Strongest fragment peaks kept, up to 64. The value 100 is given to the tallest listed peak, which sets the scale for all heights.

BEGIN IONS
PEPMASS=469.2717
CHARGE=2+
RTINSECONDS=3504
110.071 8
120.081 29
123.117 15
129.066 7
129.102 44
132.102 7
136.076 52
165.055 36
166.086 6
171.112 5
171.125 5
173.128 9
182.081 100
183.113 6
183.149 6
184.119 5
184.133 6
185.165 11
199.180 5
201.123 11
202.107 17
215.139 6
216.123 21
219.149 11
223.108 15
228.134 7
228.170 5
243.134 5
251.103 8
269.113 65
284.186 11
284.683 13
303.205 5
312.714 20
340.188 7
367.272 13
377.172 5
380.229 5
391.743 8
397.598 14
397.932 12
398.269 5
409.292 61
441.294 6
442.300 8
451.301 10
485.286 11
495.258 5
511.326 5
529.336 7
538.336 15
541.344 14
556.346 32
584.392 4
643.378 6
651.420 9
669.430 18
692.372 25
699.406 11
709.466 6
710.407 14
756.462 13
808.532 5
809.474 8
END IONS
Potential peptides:
1) GAVKLSISY - 99%
Modified residues: none; Mass error: +0.9 ppm; Share of listed intensity explained: 39%; Backbone bonds with an ion: 5 of 8; Protein match: Phosphatidylinositol 4-phosphate 3-kinase C2 domain-containing subunit alpha (PIK3C2A, O00443); Species: Homo sapiens
Ions assigned: 182.081 [y1], 269.113 [y2], 710.407 [y6], 809.474 [y7], 129.066 [b2], 228.134 [b3], 556.346 [b6], 669.430 [b7], 756.462 [b8], 251.103 [y2-H2O], 451.301 [b5-H2O], 538.336 [b6-H2O], 651.420 [b7-H2O], 442.300 [internal-KLSI], 136.076 [imm(Y)]

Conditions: Taxonomy: Homo sapiens. Experimental condition: extract: HLA-I bound peptides (immunoprecipitation). The analysis was done without digesting the sample with a protease. MS instrument: Orbitrap Fusion Lumos | fragmentation: HCD.